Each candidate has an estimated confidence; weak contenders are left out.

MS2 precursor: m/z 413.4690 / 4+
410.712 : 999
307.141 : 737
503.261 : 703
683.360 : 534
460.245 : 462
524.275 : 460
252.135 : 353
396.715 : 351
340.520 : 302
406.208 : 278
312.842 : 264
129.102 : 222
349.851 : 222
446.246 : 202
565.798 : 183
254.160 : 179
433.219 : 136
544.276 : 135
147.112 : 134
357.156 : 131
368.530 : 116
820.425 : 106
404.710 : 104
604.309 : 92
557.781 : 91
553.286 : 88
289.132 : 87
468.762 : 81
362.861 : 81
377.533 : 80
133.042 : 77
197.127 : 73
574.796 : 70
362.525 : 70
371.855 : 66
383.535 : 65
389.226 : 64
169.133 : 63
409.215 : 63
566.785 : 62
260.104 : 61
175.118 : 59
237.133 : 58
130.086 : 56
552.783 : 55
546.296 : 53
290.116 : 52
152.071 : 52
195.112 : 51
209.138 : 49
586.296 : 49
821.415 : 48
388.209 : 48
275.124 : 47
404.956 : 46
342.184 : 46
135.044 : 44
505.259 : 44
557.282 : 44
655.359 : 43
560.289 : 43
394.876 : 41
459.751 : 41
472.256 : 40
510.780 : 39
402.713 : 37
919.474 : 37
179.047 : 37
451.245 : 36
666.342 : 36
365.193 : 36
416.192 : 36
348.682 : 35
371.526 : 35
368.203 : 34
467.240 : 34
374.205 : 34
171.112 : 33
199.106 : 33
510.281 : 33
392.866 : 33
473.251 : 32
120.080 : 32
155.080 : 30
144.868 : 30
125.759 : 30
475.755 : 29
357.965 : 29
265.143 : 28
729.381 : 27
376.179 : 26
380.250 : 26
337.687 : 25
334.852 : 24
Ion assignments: y1 +K = 147.112; y2 +C(+57.02) = 307.141; y3 +V = 406.208; y4 +P = 503.261; y4²⁺ = 252.135; y5 +T = 604.309; y9²⁺ = 553.286; b3 +RP(+15.99)Y = 433.219; b4 +I = 546.296; b5 +H = 683.360; b5²⁺ = 342.184; b6 +H = 820.425; b6²⁺ = 410.712; b7 +V = 919.474; b7²⁺ = 460.245; b8²⁺ +Q = 524.275; b8³⁺ = 349.851; b9²⁺ +T = 574.796; b9³⁺ = 383.535; y1-H2O = 129.102; y1-NH3 = 130.086; y2-H2O = 289.132; y2-NH3 = 290.116; y5-H2O = 586.296; y9-H2O²⁺ = 544.276; b3-NH3 = 416.192; b4-NH3²⁺ = 265.143; b5-NH3 = 666.342; b7-H2O²⁺ = 451.245; b9-H2O²⁺ = 565.798; a5 = 655.359; p-NH3⁴⁺ = 409.215; internal PV-CO = 169.133; internal TP-CO = 171.112; internal PV = 197.127; internal TP = 199.106; internal HV-CO = 209.138; internal HV = 237.133; internal VC(+57.02) = 260.104; internal HH = 275.124; internal PVC(+57.02) = 357.156; internal HVQ = 365.193; internal IHH = 388.209; C(cam) immonium = 133.042
Best candidate: RP(+15.99)YIHHVQTPVC(+57.02)K (45%) / RPYIH(+15.99)HVQTPVC(+57.02)K (5%)
Observed mass: 1649.847 Da

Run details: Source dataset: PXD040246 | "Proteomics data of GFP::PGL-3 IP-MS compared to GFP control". The sample was sourced from Caenorhabditis elegans. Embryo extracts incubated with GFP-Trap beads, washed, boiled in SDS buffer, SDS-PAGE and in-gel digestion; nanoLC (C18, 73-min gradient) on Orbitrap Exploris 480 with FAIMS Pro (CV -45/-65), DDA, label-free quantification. Sample conditions: material: embryos; treatment: heat stress (26 °C); extract: GFP-Trap immunoprecipitation. Digestion of the proteins employed trypsin. The mass spectrometer used was Orbitrap Exploris 480, with HCD as the fragmentation method.